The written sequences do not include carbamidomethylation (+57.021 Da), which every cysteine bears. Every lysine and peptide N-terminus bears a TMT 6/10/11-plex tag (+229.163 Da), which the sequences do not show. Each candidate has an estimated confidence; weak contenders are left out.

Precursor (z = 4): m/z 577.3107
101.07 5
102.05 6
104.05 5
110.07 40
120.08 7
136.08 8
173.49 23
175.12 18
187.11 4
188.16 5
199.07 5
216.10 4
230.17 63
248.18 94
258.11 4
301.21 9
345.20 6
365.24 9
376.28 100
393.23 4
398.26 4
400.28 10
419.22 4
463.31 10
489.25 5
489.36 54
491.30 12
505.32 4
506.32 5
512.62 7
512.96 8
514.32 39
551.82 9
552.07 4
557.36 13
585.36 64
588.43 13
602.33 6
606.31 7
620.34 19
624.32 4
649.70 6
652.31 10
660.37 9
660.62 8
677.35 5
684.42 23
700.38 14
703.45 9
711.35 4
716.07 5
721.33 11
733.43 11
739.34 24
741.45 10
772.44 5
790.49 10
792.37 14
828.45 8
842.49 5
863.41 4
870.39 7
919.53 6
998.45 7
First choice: AVNAVGTSENSQESDVIK (0.99)
Modifications: only the fixed ones
Error: -1.3 ppm
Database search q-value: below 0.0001
Measured neutral mass: 2305.214 Da
Residues whose order the peaks leave open: S8-Q12
Fragment matches: 376.28 = y1+; 489.36 = y2+; 588.43 = y3+; 703.45 = y4+; 790.49 = y5+; 919.53 = y6+; 301.21 = b1+; 400.28 = b2+; 514.32 = b3+; 585.36 = b4+; 684.42 = b5+; 741.45 = b6+; 842.49 = b7+; 557.36 = a4+; 101.07 = immonium Q; 102.05 = immonium E; 230.17 = tag ion

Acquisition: Species of origin: Sus scrofa domesticus. Experimental condition: strain: Large White; material: myocardial tissue. The protease used was trypsin. Data were collected with HCD fragmentation on Orbitrap Fusion.